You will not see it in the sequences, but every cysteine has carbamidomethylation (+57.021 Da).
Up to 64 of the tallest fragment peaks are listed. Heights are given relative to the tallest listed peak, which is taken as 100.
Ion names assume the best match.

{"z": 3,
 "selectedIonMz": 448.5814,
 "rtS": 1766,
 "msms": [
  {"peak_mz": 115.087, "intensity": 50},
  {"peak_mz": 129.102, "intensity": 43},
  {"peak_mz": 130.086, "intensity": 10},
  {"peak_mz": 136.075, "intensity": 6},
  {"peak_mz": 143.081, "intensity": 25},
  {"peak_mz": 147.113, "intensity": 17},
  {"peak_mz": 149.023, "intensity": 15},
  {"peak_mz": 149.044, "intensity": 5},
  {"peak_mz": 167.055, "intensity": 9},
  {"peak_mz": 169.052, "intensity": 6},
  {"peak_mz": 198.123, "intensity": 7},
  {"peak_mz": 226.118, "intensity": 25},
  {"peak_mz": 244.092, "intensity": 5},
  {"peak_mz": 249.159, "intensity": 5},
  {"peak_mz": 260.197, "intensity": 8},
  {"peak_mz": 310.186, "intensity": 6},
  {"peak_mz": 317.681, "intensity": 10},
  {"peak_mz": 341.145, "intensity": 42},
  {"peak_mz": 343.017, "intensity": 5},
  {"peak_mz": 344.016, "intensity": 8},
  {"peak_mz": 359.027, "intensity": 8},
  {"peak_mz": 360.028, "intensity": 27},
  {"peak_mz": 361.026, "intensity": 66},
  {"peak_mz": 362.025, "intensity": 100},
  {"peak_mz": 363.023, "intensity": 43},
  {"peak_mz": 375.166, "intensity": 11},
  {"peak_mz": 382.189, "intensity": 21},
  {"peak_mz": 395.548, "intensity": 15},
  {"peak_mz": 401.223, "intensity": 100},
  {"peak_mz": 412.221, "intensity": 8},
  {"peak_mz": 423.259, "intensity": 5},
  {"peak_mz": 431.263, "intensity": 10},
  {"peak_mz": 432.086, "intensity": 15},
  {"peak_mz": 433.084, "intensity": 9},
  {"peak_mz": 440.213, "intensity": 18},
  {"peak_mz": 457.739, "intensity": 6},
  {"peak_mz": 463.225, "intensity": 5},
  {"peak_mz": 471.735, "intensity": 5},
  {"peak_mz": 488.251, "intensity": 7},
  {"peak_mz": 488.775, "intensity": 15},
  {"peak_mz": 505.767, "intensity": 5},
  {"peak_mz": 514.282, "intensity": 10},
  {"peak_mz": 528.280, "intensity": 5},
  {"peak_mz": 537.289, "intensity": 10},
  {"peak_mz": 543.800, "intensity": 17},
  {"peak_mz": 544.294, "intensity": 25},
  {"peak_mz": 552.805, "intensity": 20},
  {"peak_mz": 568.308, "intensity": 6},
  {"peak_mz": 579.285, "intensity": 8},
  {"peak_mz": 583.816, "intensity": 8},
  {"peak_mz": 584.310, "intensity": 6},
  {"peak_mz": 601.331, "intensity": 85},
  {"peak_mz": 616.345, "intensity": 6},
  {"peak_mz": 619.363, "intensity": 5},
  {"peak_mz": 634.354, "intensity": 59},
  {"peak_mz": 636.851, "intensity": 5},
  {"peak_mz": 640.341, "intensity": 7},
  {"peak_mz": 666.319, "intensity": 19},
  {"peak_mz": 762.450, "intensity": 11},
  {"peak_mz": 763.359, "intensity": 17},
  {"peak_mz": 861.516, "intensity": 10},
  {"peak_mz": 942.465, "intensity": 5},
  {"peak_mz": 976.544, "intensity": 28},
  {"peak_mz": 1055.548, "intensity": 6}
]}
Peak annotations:
| m/z | ion |
|---|---|
| 147.113 | y1 |
| 260.197 | y2 |
| 423.259 | y3 |
| 634.354 | y5 |
| 317.681 | y5 2+ |
| 762.450 | y6 |
| 861.516 | y7 |
| 431.263 | y7 2+ |
| 976.544 | y8 |
| 488.775 | y8 2+ |
| 552.805 | y9 2+ |
| 601.331 | y10 2+ |
| 401.223 | y10 3+ |
| 636.851 | y11 2+ |
| 143.081 | b2 |
| 129.102 | y1-H2O |
| 130.086 | y1-NH3 |
| 543.800 | y9-H2O 2+ |
| 544.294 | y9-NH3 2+ |
| 115.087 | a2 |
| 341.145 | int(PQD) |
| 375.166 | int(PNY) |
| 440.213 | int(PQDV) |
| 488.251 | int(PNYL) |
| 568.308 | int(PQDVK) |
| 136.075 | immonium Y |
Likeliest peptide: AAPQDVKPNYLK [almost certain]
Mods: none | Theoretical neutral mass: 1342.7245 Da | Matched intensity: 54% | Backbone bonds with an ion: 10 of 11 | Order not shown by the fragments: P8-N9

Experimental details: The specimen is from Homo sapiens. The experiment used HCD for fragmentation.